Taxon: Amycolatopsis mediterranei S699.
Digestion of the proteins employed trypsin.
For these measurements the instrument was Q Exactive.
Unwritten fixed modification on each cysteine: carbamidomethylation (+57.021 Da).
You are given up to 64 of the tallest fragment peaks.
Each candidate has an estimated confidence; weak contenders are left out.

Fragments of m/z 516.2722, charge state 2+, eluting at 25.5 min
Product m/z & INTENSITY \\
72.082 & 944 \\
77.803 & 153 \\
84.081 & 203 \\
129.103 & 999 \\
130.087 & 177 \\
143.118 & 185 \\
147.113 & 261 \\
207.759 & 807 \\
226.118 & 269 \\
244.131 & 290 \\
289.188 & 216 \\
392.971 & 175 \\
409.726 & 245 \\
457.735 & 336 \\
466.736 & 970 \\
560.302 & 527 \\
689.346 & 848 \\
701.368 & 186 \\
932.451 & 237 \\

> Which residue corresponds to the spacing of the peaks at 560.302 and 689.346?
The spacing of 129.044 matches glutamate (E), whose residue mass is 129.043.

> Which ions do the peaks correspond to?
129.103 (y1-H2O); 466.736 (y9++); 72.082 (V immonium); 689.346 (y7); 560.302 (y6); 457.735 (y9-H2O++); 244.131 (internal DK); 147.113 (y1); 932.451 (y9); 289.188 (y3); 84.081 (K-NH3 immonium); 130.087 (y1-NH3)

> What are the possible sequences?
VDKEAAEAAK
Match probability: 99%

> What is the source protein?
Large ribosomal subunit protein bL12 (rplL, A0A9R0NR79), residues 105 to 114.

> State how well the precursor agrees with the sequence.
Calculation gives m/z 516.2720, hence an error of +0.3 ppm.

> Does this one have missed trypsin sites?
missed=1; after K3.

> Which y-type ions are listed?
y1, y3, y6, y7 and y9.